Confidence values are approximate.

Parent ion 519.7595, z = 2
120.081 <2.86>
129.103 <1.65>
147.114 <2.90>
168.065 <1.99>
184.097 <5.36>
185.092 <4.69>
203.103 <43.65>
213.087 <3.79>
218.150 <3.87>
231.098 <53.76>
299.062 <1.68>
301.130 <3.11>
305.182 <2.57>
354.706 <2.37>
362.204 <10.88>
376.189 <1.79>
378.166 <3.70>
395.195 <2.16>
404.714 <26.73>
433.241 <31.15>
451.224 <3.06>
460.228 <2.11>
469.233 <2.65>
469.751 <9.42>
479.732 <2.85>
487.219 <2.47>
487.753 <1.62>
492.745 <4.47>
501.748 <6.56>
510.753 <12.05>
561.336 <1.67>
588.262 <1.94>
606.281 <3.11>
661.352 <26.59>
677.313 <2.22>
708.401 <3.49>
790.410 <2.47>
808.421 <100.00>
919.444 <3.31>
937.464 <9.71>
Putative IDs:
- TEFK[+100.0160]AGSAK | 99%
Modifications: succinylation on K4
Chemical formula: C45H71N11O17
Error: +1.4 ppm
Bonds covered: 8 of 8
Ion assignments:
120.081 <2.86> F immonium
129.103 <1.65> y1-H2O
147.114 <2.90> y1
168.065 <1.99> n/a
184.097 <5.36> n/a
185.092 <4.69> n/a
203.103 <43.65> a2
213.087 <3.79> b2-H2O
218.150 <3.87> y2
231.098 <53.76> b2
299.062 <1.68> n/a
301.130 <3.11> n/a
305.182 <2.57> y3
354.706 <2.37> n/a
362.204 <10.88> y4
376.189 <1.79> internal FK[+100.0160]
378.166 <3.70> b3
395.195 <2.16> n/a
404.714 <26.73> y7^2+
433.241 <31.15> y5
451.224 <3.06> n/a
460.228 <2.11> y8-H2O^2+
469.233 <2.65> y8^2+
469.751 <9.42> n/a
479.732 <2.85> n/a
487.219 <2.47> n/a
487.753 <1.62> n/a
492.745 <4.47> n/a
501.748 <6.56> n/a
510.753 <12.05> parent-H2O^2+
561.336 <1.67> n/a
588.262 <1.94> b4-H2O
606.281 <3.11> b4
661.352 <26.59> y6
677.313 <2.22> b5
708.401 <3.49> n/a
790.410 <2.47> y7-H2O
808.421 <100.00> y7
919.444 <3.31> y8-H2O
937.464 <9.71> y8

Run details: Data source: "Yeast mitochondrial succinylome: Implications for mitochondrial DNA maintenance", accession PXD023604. Taxonomy: Saccharomyces cerevisiae. The sample was digested using trypsin. Spectra from LTQ Orbitrap Elite, fragmentation method HCD.